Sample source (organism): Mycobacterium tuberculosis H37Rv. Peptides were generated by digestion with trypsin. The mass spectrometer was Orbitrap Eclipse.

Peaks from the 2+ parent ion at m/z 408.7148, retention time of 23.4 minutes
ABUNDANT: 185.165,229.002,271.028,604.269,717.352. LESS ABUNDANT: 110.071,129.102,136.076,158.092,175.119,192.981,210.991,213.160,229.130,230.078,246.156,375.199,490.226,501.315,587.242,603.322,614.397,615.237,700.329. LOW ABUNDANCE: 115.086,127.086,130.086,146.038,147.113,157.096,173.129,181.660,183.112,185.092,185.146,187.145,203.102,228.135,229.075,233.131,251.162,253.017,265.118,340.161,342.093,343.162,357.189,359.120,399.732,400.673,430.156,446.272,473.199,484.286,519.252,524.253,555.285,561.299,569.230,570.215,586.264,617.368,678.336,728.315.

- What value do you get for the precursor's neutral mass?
  Evaluating 2 × (m/z − 1.00728) gives 815.415 Da.

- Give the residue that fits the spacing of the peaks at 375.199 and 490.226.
  That is a gap of 115.027, so it matches aspartate (D) (residue mass 115.027).

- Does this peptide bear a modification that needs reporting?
  No reportable modification.

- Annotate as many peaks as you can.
  175.119: y1 +R; 246.156: y2 +A; 375.199: y3 +E; 490.226: y4 +D; 604.269: y5 +N; 717.352: y6 +L; 213.160: b2 +VL; 158.092: y1-NH3; 229.130: y2-NH3; 357.189: y3-H2O; 473.199: y4-NH3; 586.264: y5-H2O; 587.242: y5-NH3; 700.329: y6-NH3; 185.165: a2; 228.135: internal LN; 230.078: internal ND; 343.162: internal LND; 359.120: internal NDE; 430.156: internal NDEA

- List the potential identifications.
  1) VLNDEAR	very strong

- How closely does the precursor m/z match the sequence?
  The expected m/z is 408.7141, making the error +1.6 ppm.

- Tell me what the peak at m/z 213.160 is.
  Peak at m/z 213.160, assigned b2: the first 2 residues (VL), charge 1+.